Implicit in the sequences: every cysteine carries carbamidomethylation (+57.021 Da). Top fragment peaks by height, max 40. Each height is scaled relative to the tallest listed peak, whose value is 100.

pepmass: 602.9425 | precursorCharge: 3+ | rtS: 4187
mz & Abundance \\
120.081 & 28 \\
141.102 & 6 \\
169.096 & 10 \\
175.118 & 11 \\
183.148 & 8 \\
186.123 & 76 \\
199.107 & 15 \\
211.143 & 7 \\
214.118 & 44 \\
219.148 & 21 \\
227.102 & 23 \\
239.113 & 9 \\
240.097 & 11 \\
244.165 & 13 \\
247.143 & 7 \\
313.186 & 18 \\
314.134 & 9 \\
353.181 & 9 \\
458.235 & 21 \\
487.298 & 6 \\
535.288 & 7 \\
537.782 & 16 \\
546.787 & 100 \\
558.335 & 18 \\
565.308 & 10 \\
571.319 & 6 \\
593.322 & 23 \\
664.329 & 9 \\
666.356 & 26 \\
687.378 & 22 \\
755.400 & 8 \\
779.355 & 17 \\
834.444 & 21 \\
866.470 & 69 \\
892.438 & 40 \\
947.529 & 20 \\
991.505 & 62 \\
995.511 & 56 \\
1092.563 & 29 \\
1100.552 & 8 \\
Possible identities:
* FVATECEDFHLPEGR | 90%
Mods: only the fixed ones
Elemental formula: C79H115N21O26S
Share of listed intensity explained: 10%
Bond coverage: 4 of 14
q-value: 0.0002
Source protein: Hexokinase-1 (HXK1, Q42525)
Order not shown by the fragments: F1-V2, A3-H10, P12-G14
Matched peaks:
mz,ion
175.118,y(1)
458.235,y(4)
571.319,y(5)
247.143,b(2)
219.148,a(2)
120.081,imm. F
Another precursor seems to contribute: NVVLDEFGSPK [z=2] - b(2) 214.118, y(2) 244.165, b(3) 313.186, y(5) 535.288, y(6) 664.329, y(7) 779.355, y(8) 892.438, y(9) 991.505

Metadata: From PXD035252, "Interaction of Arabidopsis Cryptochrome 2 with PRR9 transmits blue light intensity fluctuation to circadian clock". This one is from Arabidopsis thaliana. Sample details: genotype: PRR9:PRR9-GFP transgenic; material: seedlings; treatment: blue light 40 µmol m-2 s-1; time: 5 h blue light from ZT0 (ZT5); medium: MS medium with 3% sucrose; extract: GFP-Trap immunoprecipitation of PRR9-GFP, on-bead trypsin digest. Digestion protease: trypsin. Setup: Orbitrap Fusion Lumos, HCD.